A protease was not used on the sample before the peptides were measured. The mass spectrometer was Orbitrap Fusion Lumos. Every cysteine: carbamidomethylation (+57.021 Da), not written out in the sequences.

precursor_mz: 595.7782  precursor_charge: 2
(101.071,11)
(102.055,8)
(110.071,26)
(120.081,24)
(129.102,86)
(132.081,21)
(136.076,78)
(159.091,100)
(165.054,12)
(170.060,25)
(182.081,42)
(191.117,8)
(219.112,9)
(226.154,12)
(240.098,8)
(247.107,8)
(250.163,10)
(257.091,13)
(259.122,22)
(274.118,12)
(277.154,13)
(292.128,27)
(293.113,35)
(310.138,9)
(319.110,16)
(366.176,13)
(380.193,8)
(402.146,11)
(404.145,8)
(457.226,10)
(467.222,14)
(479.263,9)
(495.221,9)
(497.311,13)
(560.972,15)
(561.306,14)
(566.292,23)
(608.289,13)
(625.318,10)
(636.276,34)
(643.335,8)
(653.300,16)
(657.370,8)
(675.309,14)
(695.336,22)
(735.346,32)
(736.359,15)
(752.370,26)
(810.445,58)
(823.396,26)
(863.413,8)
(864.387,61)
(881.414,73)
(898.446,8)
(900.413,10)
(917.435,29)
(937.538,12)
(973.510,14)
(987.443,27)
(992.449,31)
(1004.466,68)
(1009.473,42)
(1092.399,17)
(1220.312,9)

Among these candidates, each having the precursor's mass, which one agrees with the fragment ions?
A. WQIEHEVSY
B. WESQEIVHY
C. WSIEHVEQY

Answer: C
b and y ions that find a matching peak: 3 for A, 3 for B and 10 for C.

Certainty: secure, 99%
Matched peaks: 101.07 [immonium Q] | 102.06 [immonium E] | 110.07 [immonium H] | 136.08 [immonium Y] | 159.09 [immonium W] | 182.08 [y1] | 274.12 [b2] | 292.13 [y2-18] | 293.11 [y2-17] | 310.14 [y2] | 366.18 [int. EHV] | 380.19 [int. IEH] | 467.22 [int. SIEH] | 479.26 [int. IEHV] | 495.22 [int. EHVE] | 653.30 [b5] | 675.31 [y5] | 752.37 [b6] | 881.41 [b7] | 900.41 [y7-17] | 917.44 [y7] | 987.44 [y8-17] | 992.45 [b8-17] | 1004.47 [y8] | 1009.47 [b8]